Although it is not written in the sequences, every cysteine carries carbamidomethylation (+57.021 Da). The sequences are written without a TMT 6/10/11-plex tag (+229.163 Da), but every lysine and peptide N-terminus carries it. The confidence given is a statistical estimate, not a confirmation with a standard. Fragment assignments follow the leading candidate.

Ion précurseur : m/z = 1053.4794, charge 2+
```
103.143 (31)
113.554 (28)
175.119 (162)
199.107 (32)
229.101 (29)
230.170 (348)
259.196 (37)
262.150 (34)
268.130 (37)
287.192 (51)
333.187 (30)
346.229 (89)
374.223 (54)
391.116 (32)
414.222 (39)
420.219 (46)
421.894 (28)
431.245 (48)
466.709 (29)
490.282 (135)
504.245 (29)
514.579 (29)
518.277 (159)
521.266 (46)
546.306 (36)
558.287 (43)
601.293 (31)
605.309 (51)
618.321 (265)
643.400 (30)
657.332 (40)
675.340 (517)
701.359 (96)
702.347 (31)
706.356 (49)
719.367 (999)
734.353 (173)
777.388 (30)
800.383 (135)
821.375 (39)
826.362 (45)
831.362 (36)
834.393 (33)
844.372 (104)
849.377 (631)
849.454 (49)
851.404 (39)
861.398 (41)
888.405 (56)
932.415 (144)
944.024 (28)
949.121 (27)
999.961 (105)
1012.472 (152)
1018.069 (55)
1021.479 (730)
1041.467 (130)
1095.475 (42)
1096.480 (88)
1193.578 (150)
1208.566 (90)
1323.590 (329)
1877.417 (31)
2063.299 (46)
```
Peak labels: 175.119 -> y1 | 199.107 -> internal TP | 230.170 -> intact tag | 259.196 -> a1 | 262.150 -> y2 | 287.192 -> b1 | 333.187 -> y3 | 346.229 -> a2 | 374.223 -> b2 | 420.219 -> y4 | 431.245 -> b3 | 490.282 -> a4 | 504.245 -> y5-NH3 | 518.277 -> b4 | 521.266 -> y5 | 601.293 -> y6-NH3 | 605.309 -> b5 | 618.321 -> y6 | 701.359 -> y7-H2O | 702.347 -> y7-NH3 | 706.356 -> a6 | 719.367 -> y7 | 734.353 -> b6 | 831.362 -> b7-H2O | 834.393 -> y8 | 849.377 -> b7 | 932.415 -> b8-CH4SO | 1021.479 -> precursor-CH4SO^2 | 1095.475 -> b9-CH4SO | 1193.578 -> y11-CH4SO | 1208.566 -> b10-CH4SO | 1323.590 -> b11-CH4SO
First choice: GSGSSEDM(+15.99)YLDTPTSASR (secure, 99%)
Mods: oxidation on M8
Formula: C82[13C]4H137N22[15N]O36S
Mass error: +1.0 ppm
Residues whose order the peaks leave open: M8-L10

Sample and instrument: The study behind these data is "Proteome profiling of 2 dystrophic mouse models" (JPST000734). Sample organism: Mus musculus. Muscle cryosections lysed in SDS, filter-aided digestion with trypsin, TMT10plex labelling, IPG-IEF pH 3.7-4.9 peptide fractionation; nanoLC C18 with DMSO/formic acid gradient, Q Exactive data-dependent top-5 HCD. Sample details: strain: C57BL/6 background; material: tibialis anterior muscle; health: mixed: healthy and Duchenne muscular dystrophy models; time: 16 weeks of age; multiplexed genotypes: wild type, mdx, mdx52 (3 mice each); fraction: IEF fraction 15. Proteins were proteolysed with trypsin. Instrument used: Q Exactive. Fragmentation used: HCD.